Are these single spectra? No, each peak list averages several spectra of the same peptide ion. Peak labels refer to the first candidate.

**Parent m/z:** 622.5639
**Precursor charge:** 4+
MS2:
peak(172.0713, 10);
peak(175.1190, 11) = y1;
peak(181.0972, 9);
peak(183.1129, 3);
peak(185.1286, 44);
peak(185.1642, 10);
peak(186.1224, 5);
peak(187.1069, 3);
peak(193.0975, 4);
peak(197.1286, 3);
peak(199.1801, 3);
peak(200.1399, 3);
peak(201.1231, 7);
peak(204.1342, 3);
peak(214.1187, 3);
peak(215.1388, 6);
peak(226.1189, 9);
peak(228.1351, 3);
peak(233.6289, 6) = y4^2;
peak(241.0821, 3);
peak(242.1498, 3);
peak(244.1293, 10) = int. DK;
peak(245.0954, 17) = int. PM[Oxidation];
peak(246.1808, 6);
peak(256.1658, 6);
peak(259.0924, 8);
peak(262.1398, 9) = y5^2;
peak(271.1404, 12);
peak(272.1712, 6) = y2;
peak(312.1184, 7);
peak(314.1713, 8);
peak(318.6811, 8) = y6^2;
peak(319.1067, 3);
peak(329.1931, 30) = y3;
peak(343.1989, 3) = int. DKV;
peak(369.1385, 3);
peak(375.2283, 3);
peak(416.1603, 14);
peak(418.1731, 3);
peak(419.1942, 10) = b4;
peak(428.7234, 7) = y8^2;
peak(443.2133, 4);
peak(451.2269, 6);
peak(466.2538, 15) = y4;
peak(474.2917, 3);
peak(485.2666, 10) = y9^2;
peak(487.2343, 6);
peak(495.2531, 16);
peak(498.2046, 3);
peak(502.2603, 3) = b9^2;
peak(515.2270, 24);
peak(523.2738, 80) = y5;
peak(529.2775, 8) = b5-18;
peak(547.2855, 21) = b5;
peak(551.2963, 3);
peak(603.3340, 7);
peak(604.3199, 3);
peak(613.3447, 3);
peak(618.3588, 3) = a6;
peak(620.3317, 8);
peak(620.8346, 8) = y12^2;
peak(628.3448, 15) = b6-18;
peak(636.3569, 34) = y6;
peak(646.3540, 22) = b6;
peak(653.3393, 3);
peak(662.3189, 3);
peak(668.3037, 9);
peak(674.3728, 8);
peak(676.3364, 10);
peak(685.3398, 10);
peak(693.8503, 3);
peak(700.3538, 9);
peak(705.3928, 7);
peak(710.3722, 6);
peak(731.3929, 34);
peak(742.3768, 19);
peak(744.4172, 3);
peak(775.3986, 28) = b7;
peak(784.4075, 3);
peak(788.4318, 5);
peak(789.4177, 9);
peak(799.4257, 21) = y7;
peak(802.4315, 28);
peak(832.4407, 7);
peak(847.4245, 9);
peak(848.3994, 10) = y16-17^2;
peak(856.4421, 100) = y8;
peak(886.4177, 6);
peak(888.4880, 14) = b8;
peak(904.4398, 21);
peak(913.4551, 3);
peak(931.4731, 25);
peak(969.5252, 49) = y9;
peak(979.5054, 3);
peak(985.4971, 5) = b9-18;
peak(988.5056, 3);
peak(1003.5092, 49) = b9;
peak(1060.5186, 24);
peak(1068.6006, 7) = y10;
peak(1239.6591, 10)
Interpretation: VGFDKVEIDPM[Oxidation]GN[Deamidated]VLGYIGHGPR (0.99)
Elemental formula: C111H171N29O34S
Calculated monoisotopic mass: 2486.2264 Da
Share of listed intensity explained: 52%
Bond coverage: 17 of 22
Protein match: Uncharacterized protein YgeY (ygeY, P65807)
Stretches of unproven order: V1-D4, P10-M11, G12-N13

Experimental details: Sample origin: Escherichia coli. The technique used to fragment the peptides was HCD.